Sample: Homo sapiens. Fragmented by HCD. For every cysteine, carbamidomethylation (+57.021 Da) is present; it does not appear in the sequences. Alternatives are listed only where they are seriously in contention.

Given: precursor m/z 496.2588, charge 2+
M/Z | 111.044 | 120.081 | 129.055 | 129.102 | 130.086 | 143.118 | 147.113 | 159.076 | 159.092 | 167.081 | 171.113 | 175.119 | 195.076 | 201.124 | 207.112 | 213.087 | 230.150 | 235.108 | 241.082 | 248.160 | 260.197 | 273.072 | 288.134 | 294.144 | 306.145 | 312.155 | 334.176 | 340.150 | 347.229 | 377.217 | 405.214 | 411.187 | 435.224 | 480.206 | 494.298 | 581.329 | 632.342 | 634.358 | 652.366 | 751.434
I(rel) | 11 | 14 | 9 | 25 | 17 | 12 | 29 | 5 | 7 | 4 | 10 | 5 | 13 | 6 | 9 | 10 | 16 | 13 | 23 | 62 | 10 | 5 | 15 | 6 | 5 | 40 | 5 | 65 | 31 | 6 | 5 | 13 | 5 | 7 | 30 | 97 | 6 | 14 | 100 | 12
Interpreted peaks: Imm-F (120.081), y1-H2O (129.102), y1-NH3 (130.086), int VA-CO (143.118), y1 (147.113), int AS (159.076), int VA (171.113), int VT (201.124), int SF-CO (207.112), a2 (213.087), y2-H2O (230.150), int SF (235.108), b2 (241.082), y2 (248.160), int ASF-H2O (288.134), int ASF (306.145), a3 (312.155), int SFV (334.176), b3 (340.150), y3 (347.229), int VASF (405.214), b4 (411.187), int SFVT (435.224), b5-H2O (480.206), y4 (494.298), y5 (581.329), y6-H2O (634.358), y6 (652.366), y7 (751.434)
Suggested sequence: (pyro)-QEVASFVTK (confidence 99%)
Formula: C45H70N10O15
Calculated mass: 990.5022 Da
Mass error: +0.8 ppm
Bond coverage: 7 of 8
Protein: Thiamine-triphosphatase (THTPA, Q9BU02)
Position in protein: 116-124
Species: Homo sapiens
Precursor neutral mass: 990.503 Da